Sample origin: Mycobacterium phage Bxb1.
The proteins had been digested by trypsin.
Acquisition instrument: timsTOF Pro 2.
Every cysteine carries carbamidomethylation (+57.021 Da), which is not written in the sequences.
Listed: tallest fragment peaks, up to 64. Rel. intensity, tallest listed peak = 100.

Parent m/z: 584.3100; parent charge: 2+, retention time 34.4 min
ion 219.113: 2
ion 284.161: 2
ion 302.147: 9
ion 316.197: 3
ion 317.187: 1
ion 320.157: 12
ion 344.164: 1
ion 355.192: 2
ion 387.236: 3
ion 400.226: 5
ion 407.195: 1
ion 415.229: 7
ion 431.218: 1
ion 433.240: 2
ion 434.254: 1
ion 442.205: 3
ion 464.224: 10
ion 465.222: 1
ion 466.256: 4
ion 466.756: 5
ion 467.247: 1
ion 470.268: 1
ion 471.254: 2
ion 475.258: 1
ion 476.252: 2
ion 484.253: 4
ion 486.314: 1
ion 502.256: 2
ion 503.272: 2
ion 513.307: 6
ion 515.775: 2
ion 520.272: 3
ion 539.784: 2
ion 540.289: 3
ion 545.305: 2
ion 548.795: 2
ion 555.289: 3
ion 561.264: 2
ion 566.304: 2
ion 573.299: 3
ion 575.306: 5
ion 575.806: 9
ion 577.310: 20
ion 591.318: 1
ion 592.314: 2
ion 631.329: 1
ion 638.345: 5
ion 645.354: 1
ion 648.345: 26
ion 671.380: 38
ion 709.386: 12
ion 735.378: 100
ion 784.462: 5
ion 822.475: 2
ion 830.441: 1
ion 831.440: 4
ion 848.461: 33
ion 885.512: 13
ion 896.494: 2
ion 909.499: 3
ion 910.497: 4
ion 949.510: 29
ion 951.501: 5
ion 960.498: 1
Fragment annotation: 317.187 y_3 +AAR, 464.224 y_4 +M(ox), 577.310 y_5 +I, 648.345 y_6 +A, 735.378 y_7 +S, 848.461 y_8 +I, 949.510 y_9 +T, 475.258 y_9++, 548.795 y_10++ +F, 219.113 b_2 +AF, 320.157 b_3 +T, 433.240 b_4 +I, 520.272 b_5 +S, 591.318 b_6 +A, 400.226 y_4-CH4SO, 513.307 y_5-CH4SO, 631.329 y_6-NH3, 671.380 y_7-CH4SO, 784.462 y_8-CH4SO, 830.441 y_8-H2O, 831.440 y_8-NH3, 885.512 y_9-CH4SO, 466.256 y_9-H2O++, 466.756 y_9-NH3++, 539.784 y_10-H2O++, 540.289 y_10-NH3++, 302.147 b_3-H2O, 415.229 b_4-H2O, 502.256 b_5-H2O, 573.299 b_6-H2O, 575.306 precursor-H2O++, 575.806 precursor-NH3++
Assignment: AFTISAIM(ox)AAR
Certainty: 99%
Modifications: oxidation on M8
Cleavages seen: 8 of 10
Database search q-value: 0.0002
Protein: Minor tail protein (25, Q9B096)
Location: 486-496
Residues the ladder does not order: A9-R11